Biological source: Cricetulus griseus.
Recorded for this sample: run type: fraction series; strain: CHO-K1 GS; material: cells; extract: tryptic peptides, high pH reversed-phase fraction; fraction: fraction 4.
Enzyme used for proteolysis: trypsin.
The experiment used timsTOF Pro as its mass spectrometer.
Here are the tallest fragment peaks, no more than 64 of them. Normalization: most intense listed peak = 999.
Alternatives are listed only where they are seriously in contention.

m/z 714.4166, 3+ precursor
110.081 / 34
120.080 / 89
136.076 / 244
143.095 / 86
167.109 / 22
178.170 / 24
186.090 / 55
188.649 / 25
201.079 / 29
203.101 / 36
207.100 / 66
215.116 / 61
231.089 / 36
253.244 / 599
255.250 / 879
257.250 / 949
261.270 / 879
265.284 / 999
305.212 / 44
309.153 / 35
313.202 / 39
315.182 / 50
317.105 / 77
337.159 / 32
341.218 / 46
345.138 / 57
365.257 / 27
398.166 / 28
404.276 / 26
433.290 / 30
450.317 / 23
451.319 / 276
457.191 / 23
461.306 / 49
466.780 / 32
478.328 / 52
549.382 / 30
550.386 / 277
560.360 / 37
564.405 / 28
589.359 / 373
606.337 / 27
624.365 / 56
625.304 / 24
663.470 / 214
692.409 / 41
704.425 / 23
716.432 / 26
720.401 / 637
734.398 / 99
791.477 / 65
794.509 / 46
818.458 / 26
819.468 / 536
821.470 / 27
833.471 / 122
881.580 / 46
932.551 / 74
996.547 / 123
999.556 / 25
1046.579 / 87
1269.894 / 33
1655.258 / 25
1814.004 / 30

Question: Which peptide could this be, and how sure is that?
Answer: (tmtpro)-VGQMVIGGVDSMLVK(tmtpro) (near certain)

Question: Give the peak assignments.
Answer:
305.212	tag ion
451.319	y1
461.306	b2
550.386	y2
589.359	b3
663.470	y3
692.409	a4
720.401	b4
791.477	a5
794.509	y4
819.468	b5
932.551	b6

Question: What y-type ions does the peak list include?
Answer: y1, y2, y3 and y4.

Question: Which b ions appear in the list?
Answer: b2, b3, b4, b5 and b6.